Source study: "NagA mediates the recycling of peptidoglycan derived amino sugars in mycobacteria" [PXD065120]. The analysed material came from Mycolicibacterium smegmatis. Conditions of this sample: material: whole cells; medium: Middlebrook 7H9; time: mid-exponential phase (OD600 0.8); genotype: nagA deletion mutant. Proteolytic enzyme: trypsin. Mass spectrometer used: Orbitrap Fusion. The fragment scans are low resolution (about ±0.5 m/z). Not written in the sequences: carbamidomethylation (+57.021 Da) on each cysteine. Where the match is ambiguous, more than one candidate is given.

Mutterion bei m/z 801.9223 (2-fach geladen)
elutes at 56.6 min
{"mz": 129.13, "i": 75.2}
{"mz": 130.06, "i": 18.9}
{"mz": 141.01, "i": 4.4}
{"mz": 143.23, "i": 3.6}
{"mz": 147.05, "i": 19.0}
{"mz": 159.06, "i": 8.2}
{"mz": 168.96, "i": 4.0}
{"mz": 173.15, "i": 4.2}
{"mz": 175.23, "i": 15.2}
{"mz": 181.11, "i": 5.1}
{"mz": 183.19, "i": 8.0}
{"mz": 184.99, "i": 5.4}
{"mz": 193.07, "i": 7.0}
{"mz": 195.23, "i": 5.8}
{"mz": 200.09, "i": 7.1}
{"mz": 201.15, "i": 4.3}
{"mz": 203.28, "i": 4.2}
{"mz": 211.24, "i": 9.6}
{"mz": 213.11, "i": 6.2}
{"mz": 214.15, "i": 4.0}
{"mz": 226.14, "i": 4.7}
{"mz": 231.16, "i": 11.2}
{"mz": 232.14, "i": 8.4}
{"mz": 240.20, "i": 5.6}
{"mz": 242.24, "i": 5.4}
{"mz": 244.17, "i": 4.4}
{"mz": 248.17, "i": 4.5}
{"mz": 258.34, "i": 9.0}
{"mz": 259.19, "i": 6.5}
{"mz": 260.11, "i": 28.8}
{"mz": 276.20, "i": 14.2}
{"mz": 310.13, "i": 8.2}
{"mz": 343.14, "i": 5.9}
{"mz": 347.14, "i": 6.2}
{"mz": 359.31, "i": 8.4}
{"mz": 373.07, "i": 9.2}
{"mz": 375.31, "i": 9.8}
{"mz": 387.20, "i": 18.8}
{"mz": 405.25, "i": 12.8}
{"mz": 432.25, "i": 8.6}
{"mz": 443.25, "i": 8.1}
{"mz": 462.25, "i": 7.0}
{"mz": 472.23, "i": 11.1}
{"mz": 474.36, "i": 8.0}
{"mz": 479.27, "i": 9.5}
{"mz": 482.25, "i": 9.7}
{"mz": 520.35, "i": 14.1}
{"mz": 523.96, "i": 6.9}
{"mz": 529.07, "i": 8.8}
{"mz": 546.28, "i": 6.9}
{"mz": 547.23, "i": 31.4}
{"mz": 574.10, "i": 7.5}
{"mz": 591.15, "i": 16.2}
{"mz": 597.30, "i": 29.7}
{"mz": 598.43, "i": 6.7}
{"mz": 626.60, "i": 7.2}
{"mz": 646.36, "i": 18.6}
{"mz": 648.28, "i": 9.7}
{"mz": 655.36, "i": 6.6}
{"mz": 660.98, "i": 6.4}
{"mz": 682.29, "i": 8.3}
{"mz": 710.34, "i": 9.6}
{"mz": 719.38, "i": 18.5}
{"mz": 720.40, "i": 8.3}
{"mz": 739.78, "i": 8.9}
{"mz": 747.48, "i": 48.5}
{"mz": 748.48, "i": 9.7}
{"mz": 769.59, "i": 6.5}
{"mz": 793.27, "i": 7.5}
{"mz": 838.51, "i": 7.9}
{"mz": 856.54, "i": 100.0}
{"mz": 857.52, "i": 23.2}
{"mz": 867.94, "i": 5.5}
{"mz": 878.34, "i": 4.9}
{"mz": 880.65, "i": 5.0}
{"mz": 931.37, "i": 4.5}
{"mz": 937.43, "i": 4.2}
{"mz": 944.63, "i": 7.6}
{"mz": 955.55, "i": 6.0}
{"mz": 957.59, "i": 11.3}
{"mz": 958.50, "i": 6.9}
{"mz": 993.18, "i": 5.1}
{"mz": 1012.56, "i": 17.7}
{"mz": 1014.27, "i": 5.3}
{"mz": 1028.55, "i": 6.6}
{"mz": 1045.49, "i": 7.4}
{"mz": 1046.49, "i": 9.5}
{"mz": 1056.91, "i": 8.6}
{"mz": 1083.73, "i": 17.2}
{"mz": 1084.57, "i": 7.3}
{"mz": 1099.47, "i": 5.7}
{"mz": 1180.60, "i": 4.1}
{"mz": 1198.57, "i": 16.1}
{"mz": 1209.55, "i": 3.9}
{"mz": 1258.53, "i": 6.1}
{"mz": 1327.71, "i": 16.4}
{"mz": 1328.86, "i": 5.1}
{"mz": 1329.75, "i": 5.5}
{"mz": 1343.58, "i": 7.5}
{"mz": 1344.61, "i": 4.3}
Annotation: 147.05 = y1+, 260.11 = y2+, 375.31 = y3+, 547.23 = y5+, 646.36 = y6+, 856.54 = y8+, 955.55 = y9+, 1012.56 = y10+, 1083.73 = y11+, 1198.57 = y12+, 1327.71 = y13+, 276.20 = b2+, 405.25 = b3+, 520.35 = b4+, 648.28 = b6+, 747.48 = b7+, 957.59 = b9+, 479.27 = b9++, 1343.58 = b13+, 129.13 = y1-H2O+, 242.24 = y2-H2O+, 472.23 = y4-H2O+, 838.51 = y8-H2O+, 1180.60 = y12-H2O+, 258.34 = b2-H2O+, 387.20 = b3-H2O+, 248.17 = a2+, 748.48 = b7+ 13C, 857.52 = y8+ 13C, 958.50 = b9+ 13C, 1084.57 = y11+ 13C, 1328.86 = y13+ 13C, 1344.61 = b13+ 13C
Peptide call: KFEDAGVPIVGDDIK (confidence 99%)
Monoisotopic mass: 1601.8301 Da
Precursor mass error: -0.0 ppm
Matched intensity: 54%
Bonds covered: 11 of 14
From protein: Inositol-3-phosphate synthase (ino1, A0R7G6)
Precursor neutral mass: 1601.830 Da